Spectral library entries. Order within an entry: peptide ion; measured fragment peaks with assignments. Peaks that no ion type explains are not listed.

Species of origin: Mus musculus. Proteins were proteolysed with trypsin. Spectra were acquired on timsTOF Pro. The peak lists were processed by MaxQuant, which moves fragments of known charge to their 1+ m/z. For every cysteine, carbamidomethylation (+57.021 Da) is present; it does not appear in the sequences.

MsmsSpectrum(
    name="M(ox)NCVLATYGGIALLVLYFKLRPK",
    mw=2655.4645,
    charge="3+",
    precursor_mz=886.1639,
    masses=[262.085,358.118,405.088,422.113,493.188,504.155,513.349,521.183,617.243,634.268,641.305,641.445,688.279,705.304,730.971,788.335,951.575,1064.658,1163.728,1276.809,1380.668,1688.058,1851.121,1952.170,2023.207,2118.287,2136.290,2235.361,2239.188,2395.388,2656.473],
    heights=[10.5,4.8,5.1,32.6,10.7,5.9,5.7,29.4,6.7,19.6,4.6,5.2,4.2,8.8,4.6,5.8,15.6,12.4,9.5,6.7,5.6,26.9,34.0,56.4,80.4,5.2,100.0,30.3,4.4,20.2,34.3],
    label=["b2","b3-CH4SO","b3-NH3","b3","a4","b4-NH3","y4","b4","b5-NH3","b5","b6-CH4SO","y5","b6-NH3","b6","y12^2","b7-H2O","y7","y8","y9","y10","b13","y15","y16","y17","y18","y19-H2O","y19","y20","b20-H2O","y21","parent"]
)
Certainty: near certain